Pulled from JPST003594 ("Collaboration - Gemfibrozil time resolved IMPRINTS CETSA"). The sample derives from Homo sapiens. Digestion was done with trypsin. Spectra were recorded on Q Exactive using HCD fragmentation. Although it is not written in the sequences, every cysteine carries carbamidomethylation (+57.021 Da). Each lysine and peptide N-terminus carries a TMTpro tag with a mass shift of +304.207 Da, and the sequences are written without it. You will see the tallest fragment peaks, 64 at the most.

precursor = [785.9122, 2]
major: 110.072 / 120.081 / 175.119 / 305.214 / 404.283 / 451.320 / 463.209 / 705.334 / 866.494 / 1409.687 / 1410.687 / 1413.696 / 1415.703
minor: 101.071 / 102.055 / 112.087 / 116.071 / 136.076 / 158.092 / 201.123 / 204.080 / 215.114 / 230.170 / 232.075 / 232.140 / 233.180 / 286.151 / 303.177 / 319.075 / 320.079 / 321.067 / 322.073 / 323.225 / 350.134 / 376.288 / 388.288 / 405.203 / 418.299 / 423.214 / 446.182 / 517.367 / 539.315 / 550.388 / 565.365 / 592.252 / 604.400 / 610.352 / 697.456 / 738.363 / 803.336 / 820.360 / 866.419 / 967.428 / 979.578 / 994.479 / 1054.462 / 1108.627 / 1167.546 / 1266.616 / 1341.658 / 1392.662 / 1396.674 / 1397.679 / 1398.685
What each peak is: 175.12 y1 +R, 232.14 y2 +G, 303.18 y3 +A, 463.21 y4 +C, 592.25 y5 +E, 705.33 y6 +I, 820.36 y7 +D, 967.43 y8 +F, 1054.46 y9 +S, 1167.55 y10 +L, 404.28 b1 +V, 517.37 b2 +L, 604.40 b3 +S, 866.49 b5 +FD, 979.58 b6 +I, 1108.63 b7 +E, 158.09 y1-NH3, 215.11 y2-NH3, 286.15 y3-NH3, 446.18 y4-NH3, 803.34 y7-NH3, 376.29 a1, 201.12 int LS, 204.08 int CA-CO, 232.08 int CA, 350.13 int SFD, 102.06 imm(E), 112.09 imm(R-NH3), 120.08 imm(F), 305.21 cleaved tag
Potential peptides:
* VLSFDIECAGR (prob. 0.99)
Modified residues: only the fixed ones; Molecular formula: C62[13C]7H112N16[15N]2O21S; Calculated monoisotopic mass: 1569.8146 Da; Precursor error: -3.0 ppm; Intensity explained: 53%; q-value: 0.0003; Source protein: DNA polymerase delta catalytic subunit (POLD1, P28340); Location: 312-322; Organism: Homo sapiens; Stretches of unproven order: none